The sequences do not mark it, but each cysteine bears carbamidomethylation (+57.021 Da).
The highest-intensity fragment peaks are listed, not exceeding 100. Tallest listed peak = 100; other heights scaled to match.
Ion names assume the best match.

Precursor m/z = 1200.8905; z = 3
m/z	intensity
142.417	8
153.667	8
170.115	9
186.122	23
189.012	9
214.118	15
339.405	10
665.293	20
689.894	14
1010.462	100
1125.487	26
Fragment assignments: 665.293 (y5), 1010.462 (y8), 1125.487 (y9), 214.118 (b2), 186.122 (a2)
First choice: NVADQIGATTHVGNVLSSDTFYNADPTFNDAW[Dioxidation]K
Certainty: 35%
Precursor neutral mass: 3599.650 Da

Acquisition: organism=Staphylococcus aureus. Protein digestion was performed with trypsin. The spectra were recorded on Orbitrap Fusion Lumos.